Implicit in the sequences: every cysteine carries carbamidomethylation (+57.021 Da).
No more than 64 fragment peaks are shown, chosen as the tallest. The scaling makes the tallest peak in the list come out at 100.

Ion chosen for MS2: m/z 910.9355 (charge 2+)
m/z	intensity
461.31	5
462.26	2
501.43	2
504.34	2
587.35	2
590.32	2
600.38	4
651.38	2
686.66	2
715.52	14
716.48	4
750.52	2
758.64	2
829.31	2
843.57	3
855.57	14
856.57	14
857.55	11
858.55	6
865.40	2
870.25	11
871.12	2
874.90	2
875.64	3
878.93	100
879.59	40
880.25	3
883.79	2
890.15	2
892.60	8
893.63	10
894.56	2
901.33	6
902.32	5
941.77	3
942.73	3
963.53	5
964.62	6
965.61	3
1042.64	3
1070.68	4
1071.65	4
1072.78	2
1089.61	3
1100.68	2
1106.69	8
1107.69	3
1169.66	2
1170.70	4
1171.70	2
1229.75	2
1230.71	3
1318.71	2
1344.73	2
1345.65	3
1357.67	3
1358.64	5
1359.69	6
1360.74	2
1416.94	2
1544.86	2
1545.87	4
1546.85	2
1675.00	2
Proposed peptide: RGSIGEN(deam)QVEVM(ox)VEEK, probable, 90%
PTMs: deamidation on N7 and oxidation on M12 | Calculated monoisotopic mass: 1819.8622 Da | Share of listed intensity explained: 26% | Bond coverage: 7 of 15
Peak labels: y6 at 750.52 | y7 at 879.59 | y9 at 1106.69 | b6 at 600.38 | b7 at 715.52 | b8 at 843.57 | b9 at 942.73 | b10 at 1071.65 | b11 at 1170.70 | b14 at 1545.87 | y9-NH3 at 1089.61 | b7 iso1 at 716.48 | b10 iso1 at 1072.78 | y9 iso1 at 1107.69 | b11 iso1 at 1171.70 | b14 iso1 at 1546.85

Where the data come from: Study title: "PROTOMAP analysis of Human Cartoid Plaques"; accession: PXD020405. Origin (species): Homo sapiens. Sample conditions: material: carotid atherosclerotic plaque tissue; clinical group: carotid atherosclerosis; method: SDS-PAGE in-gel tryptic digest, label-free LC-MS/MS; fraction: gel band 4. The protease here was trypsin. The data were collected using CID fragmentation. Fragment masses are of low resolution, good to about 0.5 m/z.